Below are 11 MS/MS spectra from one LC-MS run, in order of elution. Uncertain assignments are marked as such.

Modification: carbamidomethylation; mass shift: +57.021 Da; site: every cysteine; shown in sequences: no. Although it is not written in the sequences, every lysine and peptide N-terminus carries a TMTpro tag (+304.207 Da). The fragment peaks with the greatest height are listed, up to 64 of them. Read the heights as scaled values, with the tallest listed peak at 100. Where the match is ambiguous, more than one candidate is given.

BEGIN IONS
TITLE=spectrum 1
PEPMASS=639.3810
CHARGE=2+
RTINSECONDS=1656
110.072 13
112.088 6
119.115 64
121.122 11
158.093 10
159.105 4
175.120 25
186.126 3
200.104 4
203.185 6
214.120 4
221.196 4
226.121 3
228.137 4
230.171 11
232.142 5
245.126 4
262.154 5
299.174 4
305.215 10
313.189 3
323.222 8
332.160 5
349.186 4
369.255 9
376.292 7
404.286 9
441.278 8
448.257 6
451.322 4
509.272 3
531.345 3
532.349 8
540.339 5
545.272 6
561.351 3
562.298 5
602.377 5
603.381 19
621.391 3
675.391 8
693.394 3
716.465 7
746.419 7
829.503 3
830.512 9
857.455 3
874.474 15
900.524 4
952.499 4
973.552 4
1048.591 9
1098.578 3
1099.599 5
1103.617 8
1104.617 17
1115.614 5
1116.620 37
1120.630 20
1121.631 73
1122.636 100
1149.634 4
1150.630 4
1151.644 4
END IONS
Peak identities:
112.088	imm(R-17)
158.093	y1-17
175.120	y1
245.126	y2-17
262.154	y2
299.174	internal AIN
305.215	tag ion
313.189	internal QAI
332.160	y3-17
349.186	y3
376.292	a1
404.286	b1
448.257	y4
532.349	b2
545.272	y5-17
562.298	y5
603.381	b3
675.391	y6
716.465	b4
746.419	y7
830.512	b5
857.455	y8-17
874.474	y8
Leading candidate: VQAINVSSR (prob. 0.99)
Mods: only the fixed ones
Theoretical neutral mass: 1276.7424 Da
Precursor error: +4.0 ppm

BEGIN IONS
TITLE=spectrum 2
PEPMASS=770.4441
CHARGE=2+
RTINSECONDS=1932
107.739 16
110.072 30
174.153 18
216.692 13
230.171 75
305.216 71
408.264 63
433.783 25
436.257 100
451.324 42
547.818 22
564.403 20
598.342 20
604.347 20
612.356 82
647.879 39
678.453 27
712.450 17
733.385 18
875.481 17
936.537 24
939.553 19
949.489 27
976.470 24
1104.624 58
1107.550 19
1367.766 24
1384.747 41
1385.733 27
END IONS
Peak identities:
305.216	tag ion
408.264	a1
436.257	b1
451.324	y1
564.403	y2
604.347	b3
678.453	y3
733.385	b4
936.537	y5
976.470	b6
1104.624	y7
Leading candidate: MPAEENLK (prob. 0.99)
Mods: only the fixed ones
Theoretical neutral mass: 1538.8624 Da
Precursor error: +7.3 ppm

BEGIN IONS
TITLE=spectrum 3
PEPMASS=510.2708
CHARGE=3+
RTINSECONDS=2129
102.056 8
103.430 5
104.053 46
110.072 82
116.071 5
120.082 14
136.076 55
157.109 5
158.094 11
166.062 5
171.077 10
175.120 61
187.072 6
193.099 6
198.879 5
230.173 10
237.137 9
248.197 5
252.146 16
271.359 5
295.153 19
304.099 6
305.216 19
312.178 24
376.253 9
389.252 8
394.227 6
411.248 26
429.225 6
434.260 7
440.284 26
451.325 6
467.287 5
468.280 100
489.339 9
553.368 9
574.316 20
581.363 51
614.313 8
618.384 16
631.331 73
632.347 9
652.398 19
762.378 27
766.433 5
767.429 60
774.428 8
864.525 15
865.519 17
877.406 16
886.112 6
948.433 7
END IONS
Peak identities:
104.053	imm(M)
110.072	imm(H)
136.076	imm(Y)
157.109	y1-18
158.094	y1-17
175.120	y1
187.072	internal AD
237.137	internal VH
295.153	y2-17
304.099	internal DMG
305.216	tag ion
312.178	y2
394.227	y3-17
411.248	y3
440.284	a1
468.280	b1
553.368	a2
574.316	y4
581.363	b2
614.313	y5-17
631.331	y5
652.398	b3
762.378	y6
767.429	b4
877.406	y7
948.433	y8
Leading candidate: YLADMGYVHR (prob. 0.99)
Mods: only the fixed ones
Theoretical neutral mass: 1527.7829 Da
Precursor error: +5.0 ppm

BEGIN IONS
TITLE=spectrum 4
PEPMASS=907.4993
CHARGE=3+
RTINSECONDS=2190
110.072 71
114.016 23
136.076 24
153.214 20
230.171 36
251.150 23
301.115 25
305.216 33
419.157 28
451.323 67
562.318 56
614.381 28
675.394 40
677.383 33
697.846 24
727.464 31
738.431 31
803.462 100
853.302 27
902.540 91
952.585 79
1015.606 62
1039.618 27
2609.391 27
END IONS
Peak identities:
110.072	imm(H)
251.150	internal LH
305.216	tag ion
451.323	y1
562.318	b2
675.394	b3
677.383	b9(2+)
738.431	y4
803.462	b4
902.540	b5
1015.606	b6
Leading candidate: QELQVLHSNLETSAQSEAK (prob. 0.90)
Mods: only the fixed ones
Theoretical neutral mass: 2719.4638 Da
Precursor error: +4.5 ppm

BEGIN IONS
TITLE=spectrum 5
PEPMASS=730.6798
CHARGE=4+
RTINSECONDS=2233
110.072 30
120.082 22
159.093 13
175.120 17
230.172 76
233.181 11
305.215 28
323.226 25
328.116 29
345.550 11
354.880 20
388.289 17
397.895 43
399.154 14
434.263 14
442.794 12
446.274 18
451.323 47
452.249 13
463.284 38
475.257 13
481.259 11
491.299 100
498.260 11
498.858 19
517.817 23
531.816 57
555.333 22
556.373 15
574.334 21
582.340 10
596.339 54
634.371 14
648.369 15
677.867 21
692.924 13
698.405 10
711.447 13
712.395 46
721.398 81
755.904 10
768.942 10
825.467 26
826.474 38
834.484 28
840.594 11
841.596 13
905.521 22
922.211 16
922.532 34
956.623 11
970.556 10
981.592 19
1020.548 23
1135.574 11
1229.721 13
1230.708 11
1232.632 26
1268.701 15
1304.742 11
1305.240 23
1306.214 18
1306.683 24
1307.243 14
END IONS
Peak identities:
159.093	imm(W)
305.215	tag ion
434.263	b1
451.323	y1
498.858	y3(2+)
556.373	y4(2+)
692.924	y7(2+)
970.556	y11(2+)
Leading candidate: EKNQWQLSADDLKK (prob. 0.90)
Mods: only the fixed ones
Theoretical neutral mass: 2918.6972 Da
Precursor error: -2.4 ppm

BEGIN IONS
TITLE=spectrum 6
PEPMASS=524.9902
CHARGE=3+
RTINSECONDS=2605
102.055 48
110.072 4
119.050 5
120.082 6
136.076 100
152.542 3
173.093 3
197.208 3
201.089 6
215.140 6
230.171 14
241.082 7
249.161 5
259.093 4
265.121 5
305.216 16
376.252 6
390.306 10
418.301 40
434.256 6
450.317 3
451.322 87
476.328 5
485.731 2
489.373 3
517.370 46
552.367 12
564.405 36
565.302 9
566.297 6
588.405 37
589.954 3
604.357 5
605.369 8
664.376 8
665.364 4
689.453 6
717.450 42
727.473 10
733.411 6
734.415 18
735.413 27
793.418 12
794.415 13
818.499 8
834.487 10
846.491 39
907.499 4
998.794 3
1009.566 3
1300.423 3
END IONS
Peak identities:
102.055	imm(E)
136.076	imm(Y)
173.093	internal AE-28
201.089	internal AE
241.082	internal EE-18
259.093	internal EE
305.216	tag ion
390.306	a1
418.301	b1
451.322	y1
489.373	a2
517.370	b2
564.405	y2
588.405	b3
689.453	a4
717.450	b4
727.473	y3
818.499	a5
846.491	b5
1009.566	b6
Leading candidate: LVAEEYLK (prob. 0.99)
Mods: only the fixed ones
Theoretical neutral mass: 1571.9420 Da
Precursor error: +4.3 ppm

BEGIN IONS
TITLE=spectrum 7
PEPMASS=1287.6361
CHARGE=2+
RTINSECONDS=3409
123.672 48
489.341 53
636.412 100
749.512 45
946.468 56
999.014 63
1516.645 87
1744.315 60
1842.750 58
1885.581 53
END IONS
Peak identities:
489.341	b2
636.412	b3
1516.645	y13
Leading candidate: LAFLPPDPTYTLMCDESGSR (prob. 0.60)

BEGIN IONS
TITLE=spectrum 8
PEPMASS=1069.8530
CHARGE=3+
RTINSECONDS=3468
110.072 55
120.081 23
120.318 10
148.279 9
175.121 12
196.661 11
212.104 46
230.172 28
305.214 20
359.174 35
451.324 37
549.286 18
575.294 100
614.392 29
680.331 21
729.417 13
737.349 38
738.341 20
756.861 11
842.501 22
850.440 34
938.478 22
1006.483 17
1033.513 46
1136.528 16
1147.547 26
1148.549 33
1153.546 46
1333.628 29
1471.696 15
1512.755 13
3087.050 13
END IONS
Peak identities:
110.072	imm(H)
120.081	imm(F)
175.121	y1
212.104	internal PN
305.214	tag ion
359.174	internal PNF
549.286	b2
575.294	y6
680.331	b3
737.349	b4
850.440	b5
1006.483	b7-18
1033.513	y10
1147.547	y11
1148.549	y11+i
1153.546	b8
1333.628	y12
Leading candidate: DEMGLSSEPNFILHWNPFVDGANTGR (prob. 0.90)
Mods: only the fixed ones
Theoretical neutral mass: 3206.5416 Da
Precursor error: -1.4 ppm

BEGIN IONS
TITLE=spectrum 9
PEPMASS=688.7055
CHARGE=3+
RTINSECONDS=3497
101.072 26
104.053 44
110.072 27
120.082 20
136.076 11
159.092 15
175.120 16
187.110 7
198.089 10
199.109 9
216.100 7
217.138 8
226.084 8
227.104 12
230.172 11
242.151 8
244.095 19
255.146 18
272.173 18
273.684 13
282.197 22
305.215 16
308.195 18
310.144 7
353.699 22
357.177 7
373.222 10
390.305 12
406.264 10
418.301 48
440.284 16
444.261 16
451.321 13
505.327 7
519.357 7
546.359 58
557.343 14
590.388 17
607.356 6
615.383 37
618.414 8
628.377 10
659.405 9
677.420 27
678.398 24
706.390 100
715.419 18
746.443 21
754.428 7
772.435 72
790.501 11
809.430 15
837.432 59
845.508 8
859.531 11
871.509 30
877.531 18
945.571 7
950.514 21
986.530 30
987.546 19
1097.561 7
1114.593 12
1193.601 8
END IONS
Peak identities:
101.072	imm(Q)
104.053	imm(M)
175.120	y1
198.089	internal GSA-18
199.109	internal TP
216.100	internal GSA
242.151	internal LQ
244.095	internal QD
255.146	y2-17
272.173	y2
305.215	tag ion
357.177	internal LQD
373.222	y3
390.305	a1
418.301	b1
444.261	y4
546.359	b2
557.343	y5
628.377	y6
678.398	a3
706.390	b3
715.419	y7
754.428	y8-18
772.435	y8
837.432	b4
871.509	y9
950.514	b5
986.530	y10
1097.561	y11-17
1114.593	y11
1193.601	b7
Leading candidate: IQCMLQDVGSALATPR (prob. 0.99)
Mods: only the fixed ones
Theoretical neutral mass: 2063.0828 Da
Precursor error: +5.7 ppm

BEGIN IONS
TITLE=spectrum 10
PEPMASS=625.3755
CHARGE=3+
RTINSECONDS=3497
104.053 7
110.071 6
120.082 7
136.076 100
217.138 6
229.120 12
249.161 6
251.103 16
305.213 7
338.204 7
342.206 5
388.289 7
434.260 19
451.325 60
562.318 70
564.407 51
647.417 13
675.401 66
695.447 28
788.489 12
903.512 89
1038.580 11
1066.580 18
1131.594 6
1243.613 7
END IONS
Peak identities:
104.053	imm(M)
136.076	imm(Y)
229.120	internal ID
342.206	internal LID
434.260	b1
451.325	y1
562.318	b2
564.407	y2
647.417	a3
675.401	b3
695.447	y3
788.489	b4
903.512	b5
1038.580	a6
1066.580	b6
Leading candidate: EQLIDYLMLK (prob. 0.99)
Mods: only the fixed ones
Theoretical neutral mass: 1873.0880 Da
Precursor error: +8.9 ppm

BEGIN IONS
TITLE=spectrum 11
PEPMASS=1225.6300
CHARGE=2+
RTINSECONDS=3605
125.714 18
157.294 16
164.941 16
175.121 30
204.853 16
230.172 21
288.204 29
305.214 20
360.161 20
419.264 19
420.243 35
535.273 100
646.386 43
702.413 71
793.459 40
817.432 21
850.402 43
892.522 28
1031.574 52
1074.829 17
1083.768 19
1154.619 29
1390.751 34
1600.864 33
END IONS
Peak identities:
175.121	y1
288.204	y2
305.214	tag ion
420.243	b1
535.273	b2
702.413	y6
817.432	y7
850.402	b5
1031.574	y9
1600.864	y14
Leading candidate: DDPSMPLPFDLTDVVSELR (prob. 0.90)
Mods: only the fixed ones
Theoretical neutral mass: 2449.2371 Da
Precursor error: +3.4 ppm

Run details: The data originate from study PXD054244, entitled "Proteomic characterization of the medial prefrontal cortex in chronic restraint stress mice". This sample is of Mus musculus origin. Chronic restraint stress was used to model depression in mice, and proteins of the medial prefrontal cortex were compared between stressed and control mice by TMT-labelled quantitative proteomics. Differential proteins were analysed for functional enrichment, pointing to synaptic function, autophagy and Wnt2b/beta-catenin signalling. The sample: material: medial prefrontal cortex. Proteolytic enzyme: trypsin. Measured on Orbitrap Fusion Lumos.